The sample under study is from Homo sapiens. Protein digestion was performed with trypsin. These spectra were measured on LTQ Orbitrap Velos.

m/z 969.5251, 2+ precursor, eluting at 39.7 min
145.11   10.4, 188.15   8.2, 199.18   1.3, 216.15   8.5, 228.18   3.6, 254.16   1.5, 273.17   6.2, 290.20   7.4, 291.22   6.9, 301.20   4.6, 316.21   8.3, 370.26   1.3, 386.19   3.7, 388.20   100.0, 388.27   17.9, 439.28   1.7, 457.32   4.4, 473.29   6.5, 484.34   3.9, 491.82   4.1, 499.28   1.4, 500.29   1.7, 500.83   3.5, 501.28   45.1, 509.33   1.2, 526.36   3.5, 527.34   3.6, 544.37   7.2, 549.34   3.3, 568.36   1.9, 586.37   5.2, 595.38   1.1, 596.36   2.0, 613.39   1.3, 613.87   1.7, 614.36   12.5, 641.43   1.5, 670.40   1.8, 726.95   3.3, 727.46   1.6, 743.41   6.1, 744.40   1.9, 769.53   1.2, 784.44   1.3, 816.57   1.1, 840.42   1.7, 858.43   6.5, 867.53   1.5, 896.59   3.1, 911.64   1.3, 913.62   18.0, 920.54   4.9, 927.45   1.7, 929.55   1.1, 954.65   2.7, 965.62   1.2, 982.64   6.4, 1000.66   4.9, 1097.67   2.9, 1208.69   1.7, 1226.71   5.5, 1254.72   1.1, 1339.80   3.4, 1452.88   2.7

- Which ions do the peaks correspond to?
  y1 +K[+144.1021] 291.22; y2 +P 388.27; y3 +R 544.37; y4 +K[+144.1021] 816.57; y5 +P 913.62; b1 +[+144.1021]-A 216.15; b2 +G 273.17; b3 +D 388.20; b4 +L 501.28; b5 +L 614.36; b6 +E 743.41; b7 +D 858.43; y2-H2O 370.26; y3-H2O 526.36; y3-NH3 527.34; y5-NH3 896.59; y6-H3PO4 982.64; y6-H3PO4^2+ 491.82; y7-H3PO4 1097.67; y7-H3PO4^2+ 549.34; y8-H3PO4 1226.71; y8-H3PO4^2+ 613.87; y9-H3PO4 1339.80; y9-H3PO4^2+ 670.40; y10-H3PO4 1452.88; y10-H3PO4^2+ 726.95; b5-H2O 596.36; b7-H2O 840.42; b8-H3PO4 927.45; a1 188.15; a4 473.29; a5 586.37; precursor-H3PO4^2+ 920.54; int(RP) 254.16; cleaved tag 145.11; y10-H3PO4^2+ 13C 727.46; b6 13C 744.40

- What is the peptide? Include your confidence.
  [+144.1021]-AGDLLEDS[+79.9663]PK[+144.1021]RPK[+144.1021]
Match confidence: very high

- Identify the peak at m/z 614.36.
  The peak at m/z 614.36 is b5: the first 5 residues (AGDLL), charge 1+.